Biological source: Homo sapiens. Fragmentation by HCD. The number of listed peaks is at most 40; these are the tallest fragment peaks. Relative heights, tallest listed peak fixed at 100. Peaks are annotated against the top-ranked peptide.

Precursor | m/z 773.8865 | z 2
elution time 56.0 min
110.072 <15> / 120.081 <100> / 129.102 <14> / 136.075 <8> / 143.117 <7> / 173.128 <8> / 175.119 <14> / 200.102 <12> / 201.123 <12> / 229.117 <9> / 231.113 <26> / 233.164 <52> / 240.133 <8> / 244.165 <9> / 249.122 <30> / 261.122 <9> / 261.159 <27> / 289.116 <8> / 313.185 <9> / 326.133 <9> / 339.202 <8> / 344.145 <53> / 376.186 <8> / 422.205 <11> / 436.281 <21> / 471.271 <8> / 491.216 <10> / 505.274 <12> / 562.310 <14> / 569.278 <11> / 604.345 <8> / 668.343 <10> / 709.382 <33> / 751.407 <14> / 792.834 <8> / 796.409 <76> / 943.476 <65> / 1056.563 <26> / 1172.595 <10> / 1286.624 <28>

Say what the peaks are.
120.08 → F immonium
175.12 → y1
201.12 → internal-LD-CO
229.12 → internal-LD
233.16 → a2
261.16 → b2
344.15 → internal-LDD
376.19 → b3
491.22 → b4
562.31 → y4
709.38 → y5
796.41 → y6
943.48 → y7
1056.56 → y8
1286.62 → y10

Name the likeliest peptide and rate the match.
FLDDLFSFMQKR
Est. probability: 99%

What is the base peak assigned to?
You are looking at F immonium at m/z 120.081, which corresponds to the immonium ion of phenylalanine.

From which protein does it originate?
AT-rich interactive domain-containing protein 3A (ARID3A, Q99856), residues 244 to 255 (shared; other genes: 1).

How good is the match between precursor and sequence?
Theoretical m/z 773.8898; mass error -4.2 ppm.

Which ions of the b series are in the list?
b2, b3 and b4.